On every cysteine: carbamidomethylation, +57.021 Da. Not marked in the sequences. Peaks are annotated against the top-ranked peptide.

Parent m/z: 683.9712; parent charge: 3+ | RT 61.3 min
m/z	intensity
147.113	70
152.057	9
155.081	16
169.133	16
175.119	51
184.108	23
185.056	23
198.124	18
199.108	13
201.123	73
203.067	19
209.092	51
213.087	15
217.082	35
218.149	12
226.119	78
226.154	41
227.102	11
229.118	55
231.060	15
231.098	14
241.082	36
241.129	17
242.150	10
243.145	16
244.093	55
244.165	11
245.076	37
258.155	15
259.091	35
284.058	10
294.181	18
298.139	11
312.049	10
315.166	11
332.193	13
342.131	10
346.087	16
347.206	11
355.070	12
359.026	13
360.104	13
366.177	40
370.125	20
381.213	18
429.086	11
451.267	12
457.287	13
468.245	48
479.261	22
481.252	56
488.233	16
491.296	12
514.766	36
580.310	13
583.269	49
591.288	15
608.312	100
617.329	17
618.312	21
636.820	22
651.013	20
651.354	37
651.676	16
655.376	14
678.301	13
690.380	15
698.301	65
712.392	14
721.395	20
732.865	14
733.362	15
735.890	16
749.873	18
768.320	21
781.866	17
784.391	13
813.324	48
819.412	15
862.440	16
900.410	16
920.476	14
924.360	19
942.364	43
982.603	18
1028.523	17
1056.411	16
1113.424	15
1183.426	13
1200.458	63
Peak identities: y1+ +K = 147.113; y2+ +F = 294.181; y3+ +S = 381.213; y4+ +S = 468.245; y5+ +D = 583.269; y6+ +D = 698.301; y7+ +D = 813.324; y8+ +E = 942.364; y9+ +N = 1056.411; y10+ +G = 1113.424; y11+ +S = 1200.458; b2+ +NK = 243.145; b6+ = 608.312; b7+ +I = 721.395; y8-H2O+ = 924.360; y11-NH3+ = 1183.426; b2-NH3+ = 226.119; b6-NH3+ = 591.288; parent-NH3+++ = 678.301; int(DDD) = 346.087; int(EDD) = 360.104; int(PGPN) = 366.177; int(PGPNI) = 479.261
Leading candidate: NKPGPNIESGNEDDDSSFK (near certain)
Chemical formula: C84H128N24O36
Calculated mass: 2048.8923 Da
Precursor mass error: -0.3 ppm
Matched intensity: 37%
Neutral mass: 2048.892 Da
Order not shown by the fragments: N1-K2, P3-N6

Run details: Organisms in this study: Macaca mulatta and Rattus norvegicus. Recorded for this sample: material: dorsolateral prefrontal cortex; time: 19.5 years of age; age group: aged, low tau phosphorylation; extract: heat-stable fraction, TiO2 phosphopeptide enrichment. The protease used was trypsin. Mass spectrometer used: Q Exactive.